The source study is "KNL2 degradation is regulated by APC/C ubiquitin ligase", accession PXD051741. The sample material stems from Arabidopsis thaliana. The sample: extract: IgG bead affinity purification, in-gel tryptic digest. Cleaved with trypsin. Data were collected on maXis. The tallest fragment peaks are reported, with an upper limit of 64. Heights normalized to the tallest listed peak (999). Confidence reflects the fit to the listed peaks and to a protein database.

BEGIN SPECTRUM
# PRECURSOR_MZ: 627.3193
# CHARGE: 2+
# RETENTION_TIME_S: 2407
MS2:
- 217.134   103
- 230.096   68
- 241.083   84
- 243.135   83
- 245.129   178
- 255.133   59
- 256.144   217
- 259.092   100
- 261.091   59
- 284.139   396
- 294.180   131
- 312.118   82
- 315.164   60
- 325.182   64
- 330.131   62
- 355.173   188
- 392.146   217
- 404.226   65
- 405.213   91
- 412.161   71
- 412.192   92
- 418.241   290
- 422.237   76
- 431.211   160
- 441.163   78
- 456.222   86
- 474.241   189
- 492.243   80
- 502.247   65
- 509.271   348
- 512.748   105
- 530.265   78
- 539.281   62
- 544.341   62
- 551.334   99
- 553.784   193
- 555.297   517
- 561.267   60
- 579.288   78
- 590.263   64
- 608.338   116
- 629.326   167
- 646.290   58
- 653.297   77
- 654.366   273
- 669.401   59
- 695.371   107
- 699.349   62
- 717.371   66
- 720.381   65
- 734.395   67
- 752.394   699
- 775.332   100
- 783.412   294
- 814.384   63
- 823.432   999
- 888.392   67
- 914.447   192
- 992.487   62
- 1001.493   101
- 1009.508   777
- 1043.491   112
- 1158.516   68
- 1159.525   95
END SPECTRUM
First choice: FPWAGSVSQFK
Estimated confidence: 99%
Chemical formula: C61H84N14O15
Monoisotopic mass: 1252.6241 Da
Observed mass: 1252.624 Da
Stretches of unproven order: F10-K11
Peak identities: a2 = 217.134, b2 = 245.129, internal PW-CO = 256.144, internal PW = 284.139, y2 = 294.180, internal VSQ = 315.164, internal PWA = 355.173, y3-H2O = 404.226, y3-NH3 = 405.213, y3 = 422.237, b3 = 431.211, y4-NH3 = 492.243, b4 = 502.247, y4 = 509.271, y10++ = 553.784, y5 = 608.338, b6 = 646.290, y6 = 695.371, y7-H2O = 734.395, y7 = 752.394, b8-H2O = 814.384, y8 = 823.432, y9-NH3 = 992.487, y9 = 1009.508
Likely co-fragmented peptide: EAEEIFDEMEVHGVSR, charge 3, m/z 626.28; its peaks: b3 = 330.131, y4 = 418.241, y5 = 555.297, y6 = 654.366, y7 = 783.412, y8 = 914.447, y9 = 1043.491, y10 = 1158.516